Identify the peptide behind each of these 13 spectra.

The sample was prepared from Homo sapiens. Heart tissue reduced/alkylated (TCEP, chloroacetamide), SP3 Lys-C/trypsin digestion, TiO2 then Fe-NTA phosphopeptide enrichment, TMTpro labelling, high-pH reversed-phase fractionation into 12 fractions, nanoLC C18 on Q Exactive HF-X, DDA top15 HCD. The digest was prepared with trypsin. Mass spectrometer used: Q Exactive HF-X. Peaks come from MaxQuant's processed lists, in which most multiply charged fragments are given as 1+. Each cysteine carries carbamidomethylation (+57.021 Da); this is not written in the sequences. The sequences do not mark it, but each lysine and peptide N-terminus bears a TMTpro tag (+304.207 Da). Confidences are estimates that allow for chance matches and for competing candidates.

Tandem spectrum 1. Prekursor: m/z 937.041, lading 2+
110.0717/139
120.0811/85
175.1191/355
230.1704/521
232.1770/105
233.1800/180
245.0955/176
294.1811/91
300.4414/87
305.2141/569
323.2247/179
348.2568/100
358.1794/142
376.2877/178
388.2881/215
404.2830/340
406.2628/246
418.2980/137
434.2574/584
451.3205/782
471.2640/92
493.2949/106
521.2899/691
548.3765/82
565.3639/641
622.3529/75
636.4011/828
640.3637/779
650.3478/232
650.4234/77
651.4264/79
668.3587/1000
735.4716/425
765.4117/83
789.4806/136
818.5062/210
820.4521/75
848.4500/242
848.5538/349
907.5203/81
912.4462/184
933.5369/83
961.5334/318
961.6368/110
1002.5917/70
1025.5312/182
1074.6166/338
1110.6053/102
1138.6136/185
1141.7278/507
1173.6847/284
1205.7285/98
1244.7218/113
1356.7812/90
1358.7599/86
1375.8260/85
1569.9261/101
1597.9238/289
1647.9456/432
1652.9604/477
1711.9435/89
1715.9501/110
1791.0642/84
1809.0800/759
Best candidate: ESFPM[+15.9949]ILVANK
Confidence: very high, 99%
Other contenders: none in contention
Molecular formula: C73[13C]14H143N15[15N]4O23S
Theoretical neutral mass: 1872.0676 Da
Stretches of unproven order: none
What each peak is:
| m/z | ion |
|---|---|
| 120.0811 | Imm-F |
| 245.0955 | internal PM[+15.9949] |
| 305.2141 | tag ion |
| 358.1794 | internal PM[+15.9949]I |
| 406.2628 | a(1) |
| 434.2574 | b(1) |
| 451.3205 | y(1) |
| 471.2640 | internal PM[+15.9949]IL |
| 493.2949 | a(2) |
| 521.2899 | b(2) |
| 565.3639 | y(2) |
| 636.4011 | y(3) |
| 640.3637 | a(3) |
| 650.3478 | b(3)-H2O |
| 668.3587 | b(3) |
| 735.4716 | y(4) |
| 765.4117 | b(4) |
| 848.4500 | b(5)-CH4SO |
| 848.5538 | y(5) |
| 912.4462 | b(5) |
| 961.5334 | b(6)-CH4SO |
| 961.6368 | y(6) |
| 1025.5312 | b(6) |
| 1074.6166 | b(7)-CH4SO |
| 1138.6136 | b(7) |
| 1141.7278 | y(8)-CH4SO |
| 1173.6847 | b(8)-CH4SO |
| 1205.7285 | y(8) |
| 1244.7218 | b(9)-CH4SO |
| 1358.7599 | b(10)-CH4SO |
| 1375.8260 | y(10)-CH4SO |

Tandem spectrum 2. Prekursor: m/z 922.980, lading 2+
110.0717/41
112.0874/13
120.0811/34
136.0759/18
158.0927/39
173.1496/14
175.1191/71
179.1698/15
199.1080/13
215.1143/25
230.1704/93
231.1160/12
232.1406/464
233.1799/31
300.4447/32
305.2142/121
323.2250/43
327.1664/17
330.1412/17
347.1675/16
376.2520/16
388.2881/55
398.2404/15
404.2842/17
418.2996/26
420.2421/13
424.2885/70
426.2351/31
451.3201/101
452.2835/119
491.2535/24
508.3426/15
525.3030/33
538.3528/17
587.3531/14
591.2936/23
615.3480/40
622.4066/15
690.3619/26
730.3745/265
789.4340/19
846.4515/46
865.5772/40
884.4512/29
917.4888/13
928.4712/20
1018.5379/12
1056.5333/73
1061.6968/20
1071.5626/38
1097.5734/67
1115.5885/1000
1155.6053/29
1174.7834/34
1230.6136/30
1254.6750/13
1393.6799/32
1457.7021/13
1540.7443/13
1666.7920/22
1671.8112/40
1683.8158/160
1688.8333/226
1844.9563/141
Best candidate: FYDPTAGVVMLDGR
Confidence: very high, 99%
Other contenders: none in contention
Molecular formula: C77[13C]7H130N18[15N]2O24S
Theoretical neutral mass: 1843.9463 Da
Stretches of unproven order: M10-L11
What each peak is:
| m/z | ion |
|---|---|
| 112.0874 | Imm-R-NH3 |
| 120.0811 | Imm-F |
| 136.0759 | Imm-Y |
| 158.0927 | y(1)-NH3 |
| 175.1191 | y(1) |
| 199.1080 | internal PT |
| 215.1143 | y(2)-NH3 |
| 231.1160 | internal VM |
| 232.1406 | y(2) |
| 305.2142 | tag ion |
| 327.1664 | internal PTAG |
| 330.1412 | y(3)-NH3 |
| 347.1675 | y(3) |
| 424.2885 | a(1) |
| 426.2351 | internal PTAGV |
| 452.2835 | b(1) |
| 525.3030 | internal PTAGVV |
| 587.3531 | a(2) |
| 591.2936 | y(5) |
| 615.3480 | b(2) |
| 690.3619 | y(6) |
| 730.3745 | b(3) |
| 789.4340 | y(7) |
| 846.4515 | y(8) |
| 917.4888 | y(9) |
| 928.4712 | b(5) |
| 1018.5379 | y(10) |
| 1056.5333 | b(7) |
| 1097.5734 | y(11)-H2O |
| 1115.5885 | y(11) |
| 1155.6053 | b(8) |
| 1230.6136 | y(12) |
| 1254.6750 | b(9) |
| 1393.6799 | y(13) |
| 1844.9563 | prec |

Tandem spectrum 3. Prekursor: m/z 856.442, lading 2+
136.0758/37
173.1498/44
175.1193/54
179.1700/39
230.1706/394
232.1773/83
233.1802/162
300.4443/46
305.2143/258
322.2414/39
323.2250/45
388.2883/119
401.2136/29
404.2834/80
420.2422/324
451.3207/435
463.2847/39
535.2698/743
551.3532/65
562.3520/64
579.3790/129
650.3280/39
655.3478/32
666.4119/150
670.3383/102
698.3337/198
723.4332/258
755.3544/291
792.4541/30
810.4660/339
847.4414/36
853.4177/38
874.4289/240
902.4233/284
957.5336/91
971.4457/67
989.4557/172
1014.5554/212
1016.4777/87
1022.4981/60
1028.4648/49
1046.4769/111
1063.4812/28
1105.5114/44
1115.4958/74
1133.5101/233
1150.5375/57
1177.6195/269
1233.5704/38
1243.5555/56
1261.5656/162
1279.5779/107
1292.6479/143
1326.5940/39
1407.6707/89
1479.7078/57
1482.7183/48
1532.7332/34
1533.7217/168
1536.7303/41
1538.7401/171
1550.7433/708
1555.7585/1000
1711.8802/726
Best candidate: DDYGFSGSQK
Confidence: very high, 99%
Other contenders: none in contention
Molecular formula: C63[13C]14H116N14[15N]4O25
Theoretical neutral mass: 1710.8710 Da
Stretches of unproven order: none
What each peak is:
| m/z | ion |
|---|---|
| 136.0758 | Imm-Y |
| 305.2143 | tag ion |
| 420.2422 | b(1) |
| 451.3207 | y(1) |
| 535.2698 | b(2) |
| 562.3520 | y(2)-NH3 |
| 579.3790 | y(2) |
| 666.4119 | y(3) |
| 670.3383 | a(3) |
| 698.3337 | b(3) |
| 723.4332 | y(4) |
| 755.3544 | b(4) |
| 792.4541 | y(5)-H2O |
| 810.4660 | y(5) |
| 847.4414 | prec-H2O++ |
| 874.4289 | a(5) |
| 902.4233 | b(5) |
| 957.5336 | y(6) |
| 971.4457 | b(6)-H2O |
| 989.4557 | b(6) |
| 1014.5554 | y(7) |
| 1028.4648 | b(7)-H2O |
| 1046.4769 | b(7) |
| 1105.5114 | a(8) |
| 1115.4958 | b(8)-H2O |
| 1133.5101 | b(8) |
| 1177.6195 | y(8) |
| 1233.5704 | a(9) |
| 1243.5555 | b(9)-H2O |
| 1261.5656 | b(9) |
| 1292.6479 | y(9) |
| 1711.8802 | prec |

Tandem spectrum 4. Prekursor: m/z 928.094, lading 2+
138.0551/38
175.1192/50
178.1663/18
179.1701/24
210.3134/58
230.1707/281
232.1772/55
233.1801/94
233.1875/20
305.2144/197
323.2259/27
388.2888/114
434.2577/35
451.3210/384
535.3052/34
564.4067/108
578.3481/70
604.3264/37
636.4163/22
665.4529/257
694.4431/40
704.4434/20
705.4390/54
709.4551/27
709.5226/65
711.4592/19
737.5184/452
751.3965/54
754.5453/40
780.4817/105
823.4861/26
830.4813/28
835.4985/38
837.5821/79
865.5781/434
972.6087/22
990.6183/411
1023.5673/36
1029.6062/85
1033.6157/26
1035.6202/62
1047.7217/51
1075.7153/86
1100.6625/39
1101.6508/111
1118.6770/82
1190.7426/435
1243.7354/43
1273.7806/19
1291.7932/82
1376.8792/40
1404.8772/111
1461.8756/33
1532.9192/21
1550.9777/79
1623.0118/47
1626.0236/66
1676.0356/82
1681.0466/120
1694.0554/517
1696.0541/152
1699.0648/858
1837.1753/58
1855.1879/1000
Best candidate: KQPLDTLK
Confidence: very high, 99%
Other contenders: none in contention
Molecular formula: C66[13C]21H150N14[15N]6O22
Theoretical neutral mass: 1854.1760 Da
Stretches of unproven order: P3-L4
What each peak is:
| m/z | ion |
|---|---|
| 305.2144 | tag ion |
| 451.3210 | y(1) |
| 564.4067 | y(2) |
| 665.4529 | y(3) |
| 709.5226 | a(1) |
| 737.5184 | b(1) |
| 780.4817 | y(4) |
| 837.5821 | a(2) |
| 865.5781 | b(2) |
| 972.6087 | y(6)-H2O |
| 990.6183 | y(6) |
| 1047.7217 | a(4) |
| 1075.7153 | b(4) |
| 1100.6625 | y(7)-H2O |
| 1101.6508 | y(7)-NH3 |
| 1118.6770 | y(7) |
| 1190.7426 | b(5) |
| 1273.7806 | b(6)-H2O |
| 1291.7932 | b(6) |
| 1376.8792 | a(7) |
| 1404.8772 | b(7) |
| 1855.1879 | prec |

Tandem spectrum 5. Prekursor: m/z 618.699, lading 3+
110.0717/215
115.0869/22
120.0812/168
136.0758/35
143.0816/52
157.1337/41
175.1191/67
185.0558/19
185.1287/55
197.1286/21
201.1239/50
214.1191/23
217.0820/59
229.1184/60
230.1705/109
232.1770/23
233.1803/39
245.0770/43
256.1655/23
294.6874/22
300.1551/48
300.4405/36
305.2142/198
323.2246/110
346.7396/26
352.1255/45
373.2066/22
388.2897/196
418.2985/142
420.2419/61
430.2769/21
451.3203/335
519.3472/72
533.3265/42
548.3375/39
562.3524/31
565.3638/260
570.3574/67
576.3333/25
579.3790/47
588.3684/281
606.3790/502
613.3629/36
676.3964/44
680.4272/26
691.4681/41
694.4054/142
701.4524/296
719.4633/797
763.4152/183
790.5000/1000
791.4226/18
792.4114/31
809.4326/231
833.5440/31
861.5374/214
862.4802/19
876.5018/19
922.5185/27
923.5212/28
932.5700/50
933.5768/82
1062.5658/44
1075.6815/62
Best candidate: LTSLAAALDENK
Confidence: very high, 99%
Other contenders: none in contention
Molecular formula: C69[13C]14H142N16[15N]4O26
Theoretical neutral mass: 1853.0755 Da
Stretches of unproven order: none
What each peak is:
| m/z | ion |
|---|---|
| 115.0869 | internal AA-CO |
| 143.0816 | internal AA |
| 157.1337 | internal LA-CO |
| 185.1287 | internal LA |
| 201.1239 | internal SL |
| 214.1191 | internal AAA |
| 217.0820 | internal DE-CO |
| 229.1184 | internal LD |
| 245.0770 | internal DE |
| 256.1655 | internal LAA |
| 300.1551 | internal ALD |
| 305.2142 | tag ion |
| 373.2066 | internal TSLA |
| 418.2985 | b(1) |
| 451.3203 | y(1) |
| 519.3472 | b(2) |
| 548.3375 | y(2)-NH3 |
| 565.3638 | y(2) |
| 588.3684 | b(3)-H2O |
| 606.3790 | b(3) |
| 676.3964 | y(3)-H2O |
| 691.4681 | a(4) |
| 694.4054 | y(3) |
| 701.4524 | b(4)-H2O |
| 719.4633 | b(4) |
| 790.5000 | b(5) |
| 791.4226 | y(4)-H2O |
| 792.4114 | y(4)-NH3 |
| 809.4326 | y(4) |
| 833.5440 | a(6) |
| 861.5374 | b(6) |
| 922.5185 | y(5) |
| 923.5212 | y(5) isotope |
| 932.5700 | b(7) |

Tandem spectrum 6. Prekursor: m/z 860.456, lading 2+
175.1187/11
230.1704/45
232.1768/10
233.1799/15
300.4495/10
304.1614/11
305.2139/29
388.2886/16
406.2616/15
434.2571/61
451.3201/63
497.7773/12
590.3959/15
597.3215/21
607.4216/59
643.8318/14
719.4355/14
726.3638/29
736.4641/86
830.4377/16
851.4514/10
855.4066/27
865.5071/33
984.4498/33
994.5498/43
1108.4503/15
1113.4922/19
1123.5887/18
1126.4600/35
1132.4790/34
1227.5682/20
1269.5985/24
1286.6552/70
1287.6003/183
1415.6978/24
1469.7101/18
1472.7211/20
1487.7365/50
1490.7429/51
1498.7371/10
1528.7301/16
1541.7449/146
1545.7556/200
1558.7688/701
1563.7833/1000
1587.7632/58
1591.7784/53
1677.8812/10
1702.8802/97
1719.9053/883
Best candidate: EYEEEERK
Confidence: high, 90%
Other contenders: none in contention
Molecular formula: C62[13C]14H120N14[15N]4O26
Theoretical neutral mass: 1718.8972 Da
Stretches of unproven order: none
What each peak is:
| m/z | ion |
|---|---|
| 305.2139 | tag ion |
| 406.2616 | a(1) |
| 434.2571 | b(1) |
| 451.3201 | y(1) |
| 497.7773 | y(5)++ |
| 590.3959 | y(2)-NH3 |
| 597.3215 | b(2) |
| 607.4216 | y(2) |
| 643.8318 | y(7)++ |
| 719.4355 | y(3)-NH3 |
| 726.3638 | b(3) |
| 736.4641 | y(3) |
| 851.4514 | prec-H2O++ |
| 855.4066 | b(4) |
| 865.5071 | y(4) |
| 984.4498 | b(5) |
| 994.5498 | y(5) |
| 1113.4922 | b(6) |
| 1123.5887 | y(6) |
| 1269.5985 | b(7) |
| 1286.6552 | y(7) |
| 1719.9053 | prec |

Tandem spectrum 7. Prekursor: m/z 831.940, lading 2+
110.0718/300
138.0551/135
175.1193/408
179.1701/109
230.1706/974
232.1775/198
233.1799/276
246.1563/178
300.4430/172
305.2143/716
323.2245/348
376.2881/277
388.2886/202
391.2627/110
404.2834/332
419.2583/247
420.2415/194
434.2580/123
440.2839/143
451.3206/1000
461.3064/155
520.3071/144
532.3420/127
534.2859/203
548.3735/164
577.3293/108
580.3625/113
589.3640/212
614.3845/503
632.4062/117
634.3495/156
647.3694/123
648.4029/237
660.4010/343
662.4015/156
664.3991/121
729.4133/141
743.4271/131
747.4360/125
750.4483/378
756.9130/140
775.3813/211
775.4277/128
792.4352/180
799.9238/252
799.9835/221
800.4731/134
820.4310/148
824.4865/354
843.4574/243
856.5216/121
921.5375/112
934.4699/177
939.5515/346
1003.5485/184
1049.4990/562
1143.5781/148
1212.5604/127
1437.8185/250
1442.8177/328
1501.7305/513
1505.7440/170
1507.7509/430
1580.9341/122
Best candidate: NTGGWNDYK
Confidence: very high, 99%
Other contenders: none in contention
Molecular formula: C62[13C]14H113N15[15N]4O22
Theoretical neutral mass: 1661.8659 Da
Stretches of unproven order: none
What each peak is:
| m/z | ion |
|---|---|
| 305.2143 | tag ion |
| 391.2627 | a(1) |
| 419.2583 | b(1) |
| 451.3206 | y(1) |
| 520.3071 | b(2) |
| 577.3293 | b(3) |
| 614.3845 | y(2) |
| 634.3495 | b(4) |
| 729.4133 | y(3) |
| 792.4352 | a(5) |
| 820.4310 | b(5) |
| 843.4574 | y(4) |
| 934.4699 | b(6) |
| 1049.4990 | b(7) |
| 1143.5781 | y(7) |
| 1212.5604 | b(8) |

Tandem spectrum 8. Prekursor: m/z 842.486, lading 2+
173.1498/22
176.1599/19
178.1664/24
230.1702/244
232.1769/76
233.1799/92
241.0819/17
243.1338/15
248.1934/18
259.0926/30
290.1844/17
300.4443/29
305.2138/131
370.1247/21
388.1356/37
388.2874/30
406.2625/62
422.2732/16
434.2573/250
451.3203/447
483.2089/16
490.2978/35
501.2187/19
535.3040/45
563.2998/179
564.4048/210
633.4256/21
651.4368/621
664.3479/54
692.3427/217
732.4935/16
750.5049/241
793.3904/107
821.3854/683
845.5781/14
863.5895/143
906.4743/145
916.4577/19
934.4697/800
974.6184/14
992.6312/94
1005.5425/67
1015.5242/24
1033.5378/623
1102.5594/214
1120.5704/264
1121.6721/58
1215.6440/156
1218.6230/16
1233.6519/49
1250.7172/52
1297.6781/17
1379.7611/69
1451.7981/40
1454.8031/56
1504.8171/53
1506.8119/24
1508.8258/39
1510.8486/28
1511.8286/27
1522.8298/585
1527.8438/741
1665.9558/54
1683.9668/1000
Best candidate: EEEELVSLK
Confidence: very high, 99%
Other contenders: none in contention
Molecular formula: C62[13C]14H128N12[15N]4O25
Theoretical neutral mass: 1682.9588 Da
Stretches of unproven order: none
What each peak is:
| m/z | ion |
|---|---|
| 241.0819 | internal EE-H2O |
| 243.1338 | internal EL |
| 259.0926 | internal EE |
| 305.2138 | tag ion |
| 370.1247 | internal EEE-H2O |
| 388.1356 | internal EEE |
| 406.2625 | a(1) |
| 434.2573 | b(1) |
| 451.3203 | y(1) |
| 501.2187 | internal EEEL |
| 535.3040 | a(2) |
| 563.2998 | b(2) |
| 564.4048 | y(2) |
| 633.4256 | y(3)-H2O |
| 651.4368 | y(3) |
| 664.3479 | a(3) |
| 692.3427 | b(3) |
| 732.4935 | y(4)-H2O |
| 750.5049 | y(4) |
| 793.3904 | a(4) |
| 821.3854 | b(4) |
| 845.5781 | y(5)-H2O |
| 863.5895 | y(5) |
| 906.4743 | a(5) |
| 916.4577 | b(5)-H2O |
| 934.4697 | b(5) |
| 974.6184 | y(6)-H2O |
| 992.6312 | y(6) |
| 1005.5425 | a(6) |
| 1015.5242 | b(6)-H2O |
| 1033.5378 | b(6) |
| 1102.5594 | b(7)-H2O |
| 1120.5704 | b(7) |
| 1121.6721 | y(7) |
| 1215.6440 | b(8)-H2O |
| 1233.6519 | b(8) |
| 1250.7172 | y(8) |
| 1683.9668 | prec |

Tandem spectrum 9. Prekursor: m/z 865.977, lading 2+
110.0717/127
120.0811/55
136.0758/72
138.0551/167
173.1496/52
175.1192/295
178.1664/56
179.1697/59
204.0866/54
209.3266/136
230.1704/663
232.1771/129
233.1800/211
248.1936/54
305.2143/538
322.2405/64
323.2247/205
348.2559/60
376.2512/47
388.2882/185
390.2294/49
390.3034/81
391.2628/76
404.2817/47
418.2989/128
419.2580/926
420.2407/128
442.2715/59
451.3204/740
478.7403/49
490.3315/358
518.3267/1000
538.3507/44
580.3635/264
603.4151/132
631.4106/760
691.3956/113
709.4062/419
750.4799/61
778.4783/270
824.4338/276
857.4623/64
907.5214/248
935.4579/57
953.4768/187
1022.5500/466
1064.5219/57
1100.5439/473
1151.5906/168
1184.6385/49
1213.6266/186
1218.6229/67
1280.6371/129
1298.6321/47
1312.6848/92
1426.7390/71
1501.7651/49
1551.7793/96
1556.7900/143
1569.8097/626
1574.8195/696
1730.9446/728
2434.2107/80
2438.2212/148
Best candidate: NVIFEDEEK
Confidence: very high, 99%
Other contenders: none in contention
Molecular formula: C65[13C]14H125N13[15N]4O25
Theoretical neutral mass: 1729.9384 Da
Stretches of unproven order: none
What each peak is:
| m/z | ion |
|---|---|
| 120.0811 | Imm-F |
| 305.2143 | tag ion |
| 391.2628 | a(1) |
| 419.2580 | b(1) |
| 451.3204 | y(1) |
| 490.3315 | a(2) |
| 518.3267 | b(2) |
| 580.3635 | y(2) |
| 603.4151 | a(3) |
| 631.4106 | b(3) |
| 691.3956 | y(3)-H2O |
| 709.4062 | y(3) |
| 750.4799 | a(4) |
| 778.4783 | b(4) |
| 824.4338 | y(4) |
| 857.4623 | prec-NH3++ |
| 907.5214 | b(5) |
| 935.4579 | y(5)-H2O |
| 953.4768 | y(5) |
| 1022.5500 | b(6) |
| 1100.5439 | y(6) |
| 1151.5906 | b(7) |
| 1213.6266 | y(7) |
| 1280.6371 | b(8) |
| 1730.9446 | prec |

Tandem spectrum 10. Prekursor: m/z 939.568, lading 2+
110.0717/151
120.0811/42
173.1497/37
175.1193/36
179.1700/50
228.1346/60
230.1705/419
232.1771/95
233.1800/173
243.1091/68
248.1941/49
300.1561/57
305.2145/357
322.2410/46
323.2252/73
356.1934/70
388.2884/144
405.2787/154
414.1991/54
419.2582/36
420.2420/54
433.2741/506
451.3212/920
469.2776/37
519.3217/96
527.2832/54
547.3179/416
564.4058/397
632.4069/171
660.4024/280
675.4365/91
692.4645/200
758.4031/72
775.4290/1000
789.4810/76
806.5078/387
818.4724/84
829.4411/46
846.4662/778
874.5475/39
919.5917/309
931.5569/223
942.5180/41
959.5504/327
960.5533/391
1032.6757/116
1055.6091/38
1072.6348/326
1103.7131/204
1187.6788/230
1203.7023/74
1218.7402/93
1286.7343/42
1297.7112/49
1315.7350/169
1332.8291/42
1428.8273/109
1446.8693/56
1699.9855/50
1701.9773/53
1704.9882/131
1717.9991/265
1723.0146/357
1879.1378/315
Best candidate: QNLDALLNQLK
Confidence: very high, 99%
Other contenders: none in contention
Molecular formula: C71[13C]14H146N18[15N]4O24
Theoretical neutral mass: 1877.1231 Da
Stretches of unproven order: none
What each peak is:
| m/z | ion |
|---|---|
| 228.1346 | internal NL |
| 243.1091 | internal NQ |
| 300.1561 | internal LDA |
| 305.2145 | tag ion |
| 356.1934 | internal LNQ |
| 405.2787 | a(1) |
| 414.1991 | internal NLDA |
| 433.2741 | b(1) |
| 451.3212 | y(1) |
| 469.2776 | internal LLNQ |
| 519.3217 | a(2) |
| 547.3179 | b(2) |
| 564.4058 | y(2) |
| 632.4069 | a(3) |
| 660.4024 | b(3) |
| 675.4365 | y(3)-NH3 |
| 692.4645 | y(3) |
| 758.4031 | b(4)-NH3 |
| 775.4290 | b(4) |
| 789.4810 | y(4)-NH3 |
| 806.5078 | y(4) |
| 818.4724 | a(5) |
| 829.4411 | b(5)-NH3 |
| 846.4662 | b(5) |
| 919.5917 | y(5) |
| 931.5569 | a(6) |
| 942.5180 | b(6)-NH3 |
| 959.5504 | b(6) |
| 960.5533 | b(6) isotope |
| 1032.6757 | y(6) |
| 1055.6091 | b(7)-NH3 |
| 1072.6348 | b(7) |
| 1103.7131 | y(7) |
| 1218.7402 | y(8) |
| 1297.7112 | b(9)-NH3 |

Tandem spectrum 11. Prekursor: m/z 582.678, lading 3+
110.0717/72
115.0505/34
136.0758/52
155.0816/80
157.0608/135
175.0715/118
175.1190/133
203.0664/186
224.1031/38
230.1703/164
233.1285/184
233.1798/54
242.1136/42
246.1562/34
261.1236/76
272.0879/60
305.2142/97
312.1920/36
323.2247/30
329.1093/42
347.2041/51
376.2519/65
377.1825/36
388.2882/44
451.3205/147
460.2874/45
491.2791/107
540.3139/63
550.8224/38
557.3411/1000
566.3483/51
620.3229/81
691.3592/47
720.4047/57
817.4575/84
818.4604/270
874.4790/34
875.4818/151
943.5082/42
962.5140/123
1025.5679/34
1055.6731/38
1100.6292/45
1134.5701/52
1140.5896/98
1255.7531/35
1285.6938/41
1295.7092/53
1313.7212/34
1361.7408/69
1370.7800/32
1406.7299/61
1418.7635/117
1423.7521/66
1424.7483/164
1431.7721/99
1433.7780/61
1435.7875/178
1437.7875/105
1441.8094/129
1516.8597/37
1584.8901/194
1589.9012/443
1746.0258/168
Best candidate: ADEAGKDK
Confidence: high, 90%
Other contenders: none in contention
Molecular formula: C57[13C]21H131N13[15N]6O24
Theoretical neutral mass: 1745.0141 Da
Stretches of unproven order: G5-K6
What each peak is:
| m/z | ion |
|---|---|
| 305.2142 | tag ion |
| 376.2519 | b(1) |
| 451.3205 | y(1) |
| 491.2791 | b(2) |
| 566.3483 | y(2) |
| 620.3229 | b(3) |
| 691.3592 | b(4) |
| 1055.6731 | y(4) |
| 1255.7531 | y(6) |
| 1295.7092 | b(7) |
| 1370.7800 | y(7) |
| 1746.0258 | prec |

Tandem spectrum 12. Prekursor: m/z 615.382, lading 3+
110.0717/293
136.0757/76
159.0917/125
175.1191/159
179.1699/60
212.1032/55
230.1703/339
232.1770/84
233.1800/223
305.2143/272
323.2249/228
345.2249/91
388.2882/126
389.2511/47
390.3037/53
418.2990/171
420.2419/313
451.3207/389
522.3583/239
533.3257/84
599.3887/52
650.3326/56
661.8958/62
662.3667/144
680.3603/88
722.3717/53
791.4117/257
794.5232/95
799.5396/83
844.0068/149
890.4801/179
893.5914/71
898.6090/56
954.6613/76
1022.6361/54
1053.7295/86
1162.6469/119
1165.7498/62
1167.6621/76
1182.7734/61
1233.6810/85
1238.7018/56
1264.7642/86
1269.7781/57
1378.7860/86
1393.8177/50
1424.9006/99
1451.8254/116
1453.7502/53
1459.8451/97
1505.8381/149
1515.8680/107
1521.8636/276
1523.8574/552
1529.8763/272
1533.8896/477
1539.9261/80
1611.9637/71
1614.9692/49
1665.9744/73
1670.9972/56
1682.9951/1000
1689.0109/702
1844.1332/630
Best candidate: DLEEVKAK
Confidence: high, 90%
Other contenders: LDEEVKAK - very low, 5%
Molecular formula: C64[13C]21H145N13[15N]6O24
Theoretical neutral mass: 1843.1236 Da
Stretches of unproven order: none
What each peak is (top candidate):
| m/z | ion |
|---|---|
| 305.2143 | tag ion |
| 420.2419 | b(1) |
| 451.3207 | y(1) |
| 522.3583 | y(2) |
| 533.3257 | b(2) |
| 661.8958 | b(6)++ |
| 662.3667 | b(3) |
| 791.4117 | b(4) |
| 890.4801 | b(5) |
| 954.6613 | y(3) |
| 1053.7295 | y(4) |
| 1165.7498 | y(5)-NH3 |
| 1182.7734 | y(5) |
| 1393.8177 | b(7) |
| 1424.9006 | y(7) |
| 1844.1332 | prec |

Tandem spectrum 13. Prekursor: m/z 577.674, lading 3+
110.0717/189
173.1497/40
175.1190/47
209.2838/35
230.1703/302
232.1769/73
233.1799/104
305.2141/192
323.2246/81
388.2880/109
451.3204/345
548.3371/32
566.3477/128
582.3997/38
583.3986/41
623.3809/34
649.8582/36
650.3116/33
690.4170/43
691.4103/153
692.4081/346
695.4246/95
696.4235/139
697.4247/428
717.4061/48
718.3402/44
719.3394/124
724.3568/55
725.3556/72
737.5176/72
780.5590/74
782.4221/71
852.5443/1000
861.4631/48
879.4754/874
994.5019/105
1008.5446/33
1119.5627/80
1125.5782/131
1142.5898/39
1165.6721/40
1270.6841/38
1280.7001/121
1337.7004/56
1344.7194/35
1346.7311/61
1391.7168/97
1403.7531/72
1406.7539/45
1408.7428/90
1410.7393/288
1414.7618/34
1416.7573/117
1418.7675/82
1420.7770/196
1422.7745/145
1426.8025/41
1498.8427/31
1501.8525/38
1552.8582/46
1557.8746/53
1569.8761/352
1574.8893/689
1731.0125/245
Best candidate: KDPSEDK
Confidence: very high, 99%
Other contenders: none in contention
Molecular formula: C57[13C]21H130N12[15N]6O24
Theoretical neutral mass: 1730.0032 Da
Stretches of unproven order: S4-E5
What each peak is:
| m/z | ion |
|---|---|
| 305.2141 | tag ion |
| 451.3204 | y(1) |
| 548.3371 | y(2)-H2O |
| 566.3477 | y(2) |
| 737.5176 | b(1) |
| 782.4221 | y(4) |
| 852.5443 | b(2) |
| 861.4631 | y(5)-H2O |
| 879.4754 | y(5) |
| 994.5019 | y(6) |
| 1165.6721 | b(5) |
| 1280.7001 | b(6) |
| 1731.0125 | prec |